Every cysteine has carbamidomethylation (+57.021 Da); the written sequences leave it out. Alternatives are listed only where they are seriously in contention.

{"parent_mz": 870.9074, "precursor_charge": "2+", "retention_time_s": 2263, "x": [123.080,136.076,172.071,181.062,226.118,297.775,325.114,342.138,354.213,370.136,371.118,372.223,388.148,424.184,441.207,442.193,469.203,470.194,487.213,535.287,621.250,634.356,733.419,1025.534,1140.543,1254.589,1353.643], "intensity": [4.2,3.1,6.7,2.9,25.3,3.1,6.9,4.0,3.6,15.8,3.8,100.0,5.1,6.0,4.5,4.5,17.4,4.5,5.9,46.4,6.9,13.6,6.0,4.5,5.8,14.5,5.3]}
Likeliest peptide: ESGNVNDYEVVYPQK (prob. 99%)
PTMs: none
Calculated mass: 1739.8002 Da
Mass error: +0.0 ppm
Explained intensity: 87%
Bonds covered: 8 of 14
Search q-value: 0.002
Measured neutral mass: 1739.800 Da
Order not shown by the fragments: E1-N4, Y8-E9, P13-K15
Peak assignments:
- 136.076: imm. Y
- 172.071: int GN
- 226.118: int PQ
- 354.213: y3-H2O
- 370.136: b4-H2O
- 371.118: b4-NH3
- 372.223: y3
- 388.148: b4
- 469.203: b5-H2O
- 470.194: b5-NH3
- 487.213: b5
- 535.287: y4
- 634.356: y5
- 733.419: y6
- 1025.534: y8
- 1140.543: y9
- 1254.589: y10
- 1353.643: y11

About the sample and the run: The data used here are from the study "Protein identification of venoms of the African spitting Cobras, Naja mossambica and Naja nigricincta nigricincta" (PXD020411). Organisms in this study: Naja mossambica and Naja nigricincta nigricincta. Experimental condition: material: venom; extract: unstained SDS-PAGE, in-gel trypsin digestion; method: DDA re-run with precursor exclusion list. The digesting enzyme was trypsin.